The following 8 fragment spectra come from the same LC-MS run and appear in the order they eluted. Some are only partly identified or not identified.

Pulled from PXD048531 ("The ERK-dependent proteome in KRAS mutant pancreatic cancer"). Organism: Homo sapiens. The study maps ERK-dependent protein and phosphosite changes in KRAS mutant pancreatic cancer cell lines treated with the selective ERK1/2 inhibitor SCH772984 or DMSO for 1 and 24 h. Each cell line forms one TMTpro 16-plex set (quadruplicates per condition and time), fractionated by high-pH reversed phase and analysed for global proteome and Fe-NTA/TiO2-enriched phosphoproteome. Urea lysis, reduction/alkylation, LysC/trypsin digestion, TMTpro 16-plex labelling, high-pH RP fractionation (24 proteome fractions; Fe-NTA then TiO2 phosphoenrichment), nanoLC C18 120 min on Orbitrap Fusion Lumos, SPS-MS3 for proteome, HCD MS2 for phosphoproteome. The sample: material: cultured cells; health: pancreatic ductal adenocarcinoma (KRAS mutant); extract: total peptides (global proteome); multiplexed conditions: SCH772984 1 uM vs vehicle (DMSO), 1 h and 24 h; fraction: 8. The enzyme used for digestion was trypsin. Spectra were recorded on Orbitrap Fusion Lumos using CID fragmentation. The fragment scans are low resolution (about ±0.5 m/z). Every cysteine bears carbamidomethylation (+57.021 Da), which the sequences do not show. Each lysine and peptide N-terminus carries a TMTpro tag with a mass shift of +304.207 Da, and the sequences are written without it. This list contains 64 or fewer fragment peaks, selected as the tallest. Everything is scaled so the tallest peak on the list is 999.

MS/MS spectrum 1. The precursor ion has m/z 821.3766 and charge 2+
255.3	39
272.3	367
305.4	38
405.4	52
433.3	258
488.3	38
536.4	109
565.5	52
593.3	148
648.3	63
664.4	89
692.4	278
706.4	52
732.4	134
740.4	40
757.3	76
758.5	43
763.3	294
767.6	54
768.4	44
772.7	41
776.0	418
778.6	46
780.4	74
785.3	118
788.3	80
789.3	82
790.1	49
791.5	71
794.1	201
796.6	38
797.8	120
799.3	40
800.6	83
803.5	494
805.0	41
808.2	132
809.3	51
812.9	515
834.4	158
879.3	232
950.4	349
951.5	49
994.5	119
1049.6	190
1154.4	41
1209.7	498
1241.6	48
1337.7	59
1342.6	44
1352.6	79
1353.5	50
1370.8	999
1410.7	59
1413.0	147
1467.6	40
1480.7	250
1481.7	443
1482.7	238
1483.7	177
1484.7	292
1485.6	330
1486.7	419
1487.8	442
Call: QCVAACCSEPR
Estimated probability: 0.99
Mass error: -0.4 ppm
Explained intensity: 44%
Cleavages seen: 10 of 10
Matched peaks: 1370.8 is b9; 1209.7 is y10; 272.3 is y2; 950.4 is y8; 763.3 is b4; 692.4 is b3; 433.3 is b1; 879.3 is y7; 1049.6 is y9; 834.4 is b5; 593.3 is b2; 808.2 is y6; 994.5 is b6; 664.4 is a3; 1352.6 is b9-H2O; 648.3 is y5; 565.5 is a2; 405.4 is a1; 809.3 is y6 iso1; 951.5 is y8 iso1; 1241.6 is b8; 1342.6 is a9; 1154.4 is b7; 1467.6 is b10; 255.3 is y2-NH3; 488.3 is y4

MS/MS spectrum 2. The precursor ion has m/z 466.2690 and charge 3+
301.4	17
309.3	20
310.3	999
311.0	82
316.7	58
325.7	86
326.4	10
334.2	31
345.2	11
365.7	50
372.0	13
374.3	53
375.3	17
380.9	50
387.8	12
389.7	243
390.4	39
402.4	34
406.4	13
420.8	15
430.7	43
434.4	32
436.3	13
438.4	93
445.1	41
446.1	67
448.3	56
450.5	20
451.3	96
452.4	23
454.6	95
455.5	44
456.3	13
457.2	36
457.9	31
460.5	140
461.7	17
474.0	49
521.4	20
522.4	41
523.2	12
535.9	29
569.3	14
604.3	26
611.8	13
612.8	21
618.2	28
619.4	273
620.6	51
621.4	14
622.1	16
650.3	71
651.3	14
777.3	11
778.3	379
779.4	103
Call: ESEQPAK
Estimated probability: 0.99
Mass error: -0.2 ppm
Explained intensity: 69%
Cleavages seen: 5 of 6
Matched peaks: 310.3 is y3^2; 778.3 is b4; 619.4 is y3; 389.7 is b4^2; 460.5 is p-H2O^3; 779.4 is b4 iso1; 451.3 is y1; 438.4 is b5^2; 325.7 is b3^2; 650.3 is b3; 374.3 is y4^2; 620.6 is y3 iso1; 522.4 is y2; 452.4 is y1 iso1; 521.4 is b2; 651.3 is b3 iso1; 523.2 is y2 iso1

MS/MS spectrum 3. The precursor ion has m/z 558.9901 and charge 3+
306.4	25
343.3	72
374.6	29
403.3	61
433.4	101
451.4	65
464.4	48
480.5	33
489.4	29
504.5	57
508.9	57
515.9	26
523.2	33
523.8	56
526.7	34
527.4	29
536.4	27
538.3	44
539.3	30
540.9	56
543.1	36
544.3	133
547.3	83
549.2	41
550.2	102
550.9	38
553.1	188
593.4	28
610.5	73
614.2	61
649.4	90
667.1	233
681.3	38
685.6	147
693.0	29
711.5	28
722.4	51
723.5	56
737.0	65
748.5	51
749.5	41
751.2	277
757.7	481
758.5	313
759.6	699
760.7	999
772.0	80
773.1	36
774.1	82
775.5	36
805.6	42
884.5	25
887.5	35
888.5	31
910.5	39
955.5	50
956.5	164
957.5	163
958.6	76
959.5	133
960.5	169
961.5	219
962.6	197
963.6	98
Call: GSSLVGATAQRPAR
Estimated probability: 0.99
Mass error: -0.8 ppm
Explained intensity: 17%
Cleavages seen: 6 of 13
Matched peaks: 751.2 is b13^2; 667.1 is b11^2; 553.1 is p-H2O^3; 959.5 is b8-H2O; 649.4 is b4; 343.3 is y3; 748.5 is b5; 464.4 is y9^2; 805.6 is b6; 536.4 is b3

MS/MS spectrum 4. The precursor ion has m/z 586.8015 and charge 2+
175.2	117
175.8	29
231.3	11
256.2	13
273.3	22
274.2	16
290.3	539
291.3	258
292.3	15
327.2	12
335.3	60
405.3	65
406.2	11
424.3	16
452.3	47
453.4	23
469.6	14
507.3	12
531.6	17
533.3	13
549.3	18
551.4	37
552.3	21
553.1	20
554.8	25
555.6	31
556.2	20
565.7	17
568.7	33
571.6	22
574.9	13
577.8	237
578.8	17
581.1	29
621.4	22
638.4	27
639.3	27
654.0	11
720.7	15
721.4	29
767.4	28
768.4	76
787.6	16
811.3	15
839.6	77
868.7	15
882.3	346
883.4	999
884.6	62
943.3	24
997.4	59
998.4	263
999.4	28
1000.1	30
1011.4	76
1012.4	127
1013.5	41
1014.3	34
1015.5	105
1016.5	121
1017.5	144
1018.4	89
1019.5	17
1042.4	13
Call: FVSEDDR selected as M+1
Estimated probability: 0.75
Other candidates: GSRDYDR (confidence 0.15)
More than one peptide fits the precursor and some of the fragments.
Matched peaks, taking the likeliest candidate: 290.3 is y2; 882.3 is b5; 175.2 is y1; 405.3 is y3; 997.4 is b6; 452.3 is b1; 551.4 is b2; 767.4 is b4; 638.4 is b3; 273.3 is y2-NH3; 406.2 is y3 iso1

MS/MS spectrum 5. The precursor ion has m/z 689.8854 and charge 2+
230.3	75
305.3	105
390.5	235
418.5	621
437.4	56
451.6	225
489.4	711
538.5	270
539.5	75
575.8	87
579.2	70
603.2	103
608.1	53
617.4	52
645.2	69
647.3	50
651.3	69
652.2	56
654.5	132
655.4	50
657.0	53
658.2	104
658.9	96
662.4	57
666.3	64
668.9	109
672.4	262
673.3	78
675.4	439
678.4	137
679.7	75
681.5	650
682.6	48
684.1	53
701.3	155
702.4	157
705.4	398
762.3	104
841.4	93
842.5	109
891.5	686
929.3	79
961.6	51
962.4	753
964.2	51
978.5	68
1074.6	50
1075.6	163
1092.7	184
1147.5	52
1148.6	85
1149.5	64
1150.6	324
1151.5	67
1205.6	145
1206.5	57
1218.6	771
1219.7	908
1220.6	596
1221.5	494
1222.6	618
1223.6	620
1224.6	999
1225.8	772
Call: GGCVYSK
Estimated probability: 0.90
Mass error: -0.7 ppm
Explained intensity: 7%
Cleavages seen: 4 of 6
Matched peaks: 538.5 is y2; 451.6 is y1; 701.3 is y3; 678.4 is b4; 841.4 is b5; 539.5 is y2 iso1; 579.2 is b3

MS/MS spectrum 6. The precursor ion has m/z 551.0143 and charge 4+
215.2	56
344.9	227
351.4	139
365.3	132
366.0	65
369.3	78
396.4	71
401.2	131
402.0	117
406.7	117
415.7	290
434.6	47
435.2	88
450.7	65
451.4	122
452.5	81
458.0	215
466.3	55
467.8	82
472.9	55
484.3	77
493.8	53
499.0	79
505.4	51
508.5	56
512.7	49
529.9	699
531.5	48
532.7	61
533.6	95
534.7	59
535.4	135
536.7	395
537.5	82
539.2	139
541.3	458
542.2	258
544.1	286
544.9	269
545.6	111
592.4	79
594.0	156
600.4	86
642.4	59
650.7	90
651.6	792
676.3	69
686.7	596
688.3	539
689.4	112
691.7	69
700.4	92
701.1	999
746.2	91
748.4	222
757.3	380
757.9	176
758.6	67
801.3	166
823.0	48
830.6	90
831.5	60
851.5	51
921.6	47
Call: HDGSEPCVDVLFGDGHR
Estimated probability: 0.99
Mass error: -0.5 ppm
Explained intensity: 61%
Cleavages seen: 11 of 16
Matched peaks: 701.1 is b10^2; 651.6 is b9^2; 529.9 is y14^3; 686.7 is y12^2; 688.3 is y6; 541.3 is y5; 757.3 is b11^2; 415.7 is b5^2; 344.9 is y6^2; 748.4 is b11-H2O^2; 458.0 is y12^3; 801.3 is y7; 594.0 is b8^2; 539.2 is b2-H2O; 351.4 is b4^2; 401.2 is y7^2; 689.4 is y6 iso1; 369.3 is y3; 484.3 is y4; 450.7 is y8^2; 508.5 is y9^2; 823.0 is y15^2

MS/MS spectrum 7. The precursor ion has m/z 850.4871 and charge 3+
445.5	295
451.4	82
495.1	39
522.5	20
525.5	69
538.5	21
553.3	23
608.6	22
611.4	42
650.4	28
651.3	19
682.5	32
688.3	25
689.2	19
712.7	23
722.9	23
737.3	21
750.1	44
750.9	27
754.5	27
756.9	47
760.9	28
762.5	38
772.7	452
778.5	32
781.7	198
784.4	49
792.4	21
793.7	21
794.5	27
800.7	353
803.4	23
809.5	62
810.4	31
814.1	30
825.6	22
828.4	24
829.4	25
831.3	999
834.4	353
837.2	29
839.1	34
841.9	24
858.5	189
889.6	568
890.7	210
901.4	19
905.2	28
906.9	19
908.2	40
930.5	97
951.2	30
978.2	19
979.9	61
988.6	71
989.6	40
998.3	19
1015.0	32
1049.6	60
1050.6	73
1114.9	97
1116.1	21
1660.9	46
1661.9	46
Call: LGTLVLNSLCSVVPPDEK
Estimated probability: 0.90
Mass error: -1.4 ppm
Explained intensity: 54%
Cleavages seen: 5 of 17
Matched peaks: 831.3 is b13^2; 889.6 is y5; 772.7 is b12-H2O^2; 445.5 is y5^2; 890.7 is y5 iso1; 781.7 is b12^2; 451.4 is y1; 988.6 is y6; 1661.9 is b13 iso1; 1660.9 is b13; 989.6 is y6 iso1; 608.6 is b9^2; 792.4 is y4

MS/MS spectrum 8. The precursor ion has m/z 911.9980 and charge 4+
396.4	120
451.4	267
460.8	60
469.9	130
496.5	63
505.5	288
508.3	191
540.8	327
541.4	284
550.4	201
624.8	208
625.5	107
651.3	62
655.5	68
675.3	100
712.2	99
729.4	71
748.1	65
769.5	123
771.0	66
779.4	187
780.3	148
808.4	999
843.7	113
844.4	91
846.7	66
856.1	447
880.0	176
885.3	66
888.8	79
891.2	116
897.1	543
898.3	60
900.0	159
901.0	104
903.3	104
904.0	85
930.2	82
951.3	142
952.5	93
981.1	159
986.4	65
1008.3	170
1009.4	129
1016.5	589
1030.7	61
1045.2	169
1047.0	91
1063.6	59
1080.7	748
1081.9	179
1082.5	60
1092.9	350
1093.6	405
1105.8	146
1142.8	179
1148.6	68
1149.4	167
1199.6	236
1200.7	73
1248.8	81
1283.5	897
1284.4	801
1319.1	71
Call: STSASAEAAPDGPALEEAAGPLVPGLVLGGFGK
Estimated probability: 0.90
Mass error: +0.9 ppm
Explained intensity: 41%
Cleavages seen: 13 of 32
Matched peaks: 808.4 is y14^2; 1283.5 is y24^2; 1080.7 is b9; 1016.5 is b19^2; 1092.9 is b21^2; 451.4 is y1; 1199.6 is b23^2; 508.3 is y2; 1081.9 is b9 iso1; 1008.3 is y18^2; 769.5 is y5; 843.7 is y15^2; 1248.8 is y10; 1319.1 is y25^2; 1148.6 is y21^2; 655.5 is y3; 651.3 is b4